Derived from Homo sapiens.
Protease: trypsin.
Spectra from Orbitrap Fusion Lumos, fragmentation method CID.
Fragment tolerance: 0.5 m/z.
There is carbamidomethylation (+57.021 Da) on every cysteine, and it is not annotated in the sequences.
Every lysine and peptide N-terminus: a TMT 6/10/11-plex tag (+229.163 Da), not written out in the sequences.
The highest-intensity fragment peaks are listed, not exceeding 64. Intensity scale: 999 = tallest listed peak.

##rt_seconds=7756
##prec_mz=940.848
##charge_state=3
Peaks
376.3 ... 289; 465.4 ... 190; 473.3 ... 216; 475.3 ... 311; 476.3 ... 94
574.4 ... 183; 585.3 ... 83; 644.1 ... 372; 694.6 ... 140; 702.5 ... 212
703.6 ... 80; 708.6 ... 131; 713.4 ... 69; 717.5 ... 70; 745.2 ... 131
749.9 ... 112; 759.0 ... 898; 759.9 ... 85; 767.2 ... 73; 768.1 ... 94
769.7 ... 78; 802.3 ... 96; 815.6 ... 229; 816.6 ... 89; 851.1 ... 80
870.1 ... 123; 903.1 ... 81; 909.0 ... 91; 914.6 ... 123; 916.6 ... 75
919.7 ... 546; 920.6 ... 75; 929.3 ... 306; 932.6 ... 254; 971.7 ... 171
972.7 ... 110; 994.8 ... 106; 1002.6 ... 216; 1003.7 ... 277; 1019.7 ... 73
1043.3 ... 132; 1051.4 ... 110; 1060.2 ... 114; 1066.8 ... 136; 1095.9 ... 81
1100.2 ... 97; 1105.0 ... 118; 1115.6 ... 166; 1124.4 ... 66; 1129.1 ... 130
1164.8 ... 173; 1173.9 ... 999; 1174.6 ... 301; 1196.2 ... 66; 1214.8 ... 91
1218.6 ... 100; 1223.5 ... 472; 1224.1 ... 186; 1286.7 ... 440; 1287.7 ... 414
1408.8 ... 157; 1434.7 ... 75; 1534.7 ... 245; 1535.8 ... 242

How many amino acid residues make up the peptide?
Number of residues: 23.

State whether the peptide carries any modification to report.
No, none.

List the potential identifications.
IELCSGLSEGGTTPSMGVLQVVK
Confidence: near certain, 99%
Lower-ranked matches: none found

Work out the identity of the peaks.
y1 376.3, y2 475.3, y3 574.4, y4 702.5, y5 815.6, y6 914.6, y7 971.7, y10 1286.7, y10 2+ 644.1, y11 2+ 694.6, y12 2+ 745.2, y14 2+ 802.3, b3 585.3, b7 1002.6, b9 1218.6, b13 1534.7, b13 2+ 768.1, b18 2+ 1003.7, b19 2+ 1060.2, b20 2+ 1124.4, b21 2+ 1173.9, b22 2+ 1223.5, b12-H2O 2+ 708.6, b13-H2O 2+ 759.0, b15-H2O 2+ 851.1, b16-H2O 2+ 916.6, b21-H2O 2+ 1164.8, y2 13C 476.3, y4 13C 703.6, y7 13C 972.7, y10 13C 1287.7, b13 13C 1535.8

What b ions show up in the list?
b3, b7, b9, b13, b18, b19, b20, b21 and b22.

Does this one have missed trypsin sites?
It has none.

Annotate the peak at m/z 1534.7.
The peak at m/z 1534.7 is assigned to b13, which represents the first 13 residues (IELCSGLSEGGTT), charge 1+.